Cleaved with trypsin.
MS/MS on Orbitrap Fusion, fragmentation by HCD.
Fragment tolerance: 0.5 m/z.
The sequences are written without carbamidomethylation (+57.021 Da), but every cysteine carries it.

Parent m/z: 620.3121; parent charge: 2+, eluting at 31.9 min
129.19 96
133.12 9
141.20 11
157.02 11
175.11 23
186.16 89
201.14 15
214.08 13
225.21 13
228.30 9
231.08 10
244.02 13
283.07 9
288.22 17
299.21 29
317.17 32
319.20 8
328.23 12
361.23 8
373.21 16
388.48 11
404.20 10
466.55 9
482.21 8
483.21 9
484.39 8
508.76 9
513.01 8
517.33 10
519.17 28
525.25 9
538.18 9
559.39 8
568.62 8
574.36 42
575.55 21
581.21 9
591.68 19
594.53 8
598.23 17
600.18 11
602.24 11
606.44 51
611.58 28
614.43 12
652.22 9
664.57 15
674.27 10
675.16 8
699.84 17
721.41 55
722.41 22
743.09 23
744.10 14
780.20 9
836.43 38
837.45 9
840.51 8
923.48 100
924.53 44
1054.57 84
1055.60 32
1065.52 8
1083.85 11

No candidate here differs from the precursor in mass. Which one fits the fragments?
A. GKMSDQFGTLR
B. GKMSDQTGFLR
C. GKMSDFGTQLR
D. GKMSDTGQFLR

Answer C: GKMSDFGTQLR.

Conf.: very high
Fragment annotation:
mz,ion
157.02,y1-H2O
175.11,y1
186.16,b2
288.22,y2
299.21,b3-H2O
317.17,b3
361.23,y6++
404.20,b4
517.33,y4
519.17,b5
574.36,y5
575.55,y5 13C
611.58,precursor-H2O++
721.41,y6
722.41,y6 13C
836.43,y7
837.45,y7 13C
923.48,y8
924.53,y8 13C
1054.57,y9
1055.60,y9 13C
1065.52,b10